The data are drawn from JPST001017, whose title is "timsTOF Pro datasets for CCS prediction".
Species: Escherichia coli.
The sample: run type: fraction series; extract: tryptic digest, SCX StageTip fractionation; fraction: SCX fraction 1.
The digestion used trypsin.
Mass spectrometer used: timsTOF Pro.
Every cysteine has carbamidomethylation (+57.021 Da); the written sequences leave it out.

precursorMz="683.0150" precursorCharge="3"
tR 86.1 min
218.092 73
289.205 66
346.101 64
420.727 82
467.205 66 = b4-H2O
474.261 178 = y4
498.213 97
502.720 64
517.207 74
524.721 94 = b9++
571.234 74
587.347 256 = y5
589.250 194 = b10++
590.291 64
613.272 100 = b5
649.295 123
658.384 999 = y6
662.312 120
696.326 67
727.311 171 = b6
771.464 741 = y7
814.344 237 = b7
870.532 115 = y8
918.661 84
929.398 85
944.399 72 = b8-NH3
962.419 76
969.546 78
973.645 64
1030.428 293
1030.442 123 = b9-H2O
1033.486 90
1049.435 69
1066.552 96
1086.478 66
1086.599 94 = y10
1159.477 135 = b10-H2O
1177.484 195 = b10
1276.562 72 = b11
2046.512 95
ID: M(+15.99)SLHQNSFSEVLALADIR
P(correct): 99%
PTMs: oxidation on M1
Calculated monoisotopic mass: 2046.0204 Da
Share of listed intensity explained: 65%
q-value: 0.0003
Protein: Hydrogenase 1 maturation protease (hyaD, P19930)
Residues: 93-110
Taxon: Escherichia coli
Residues the ladder does not order: M1-Q5, A15-R18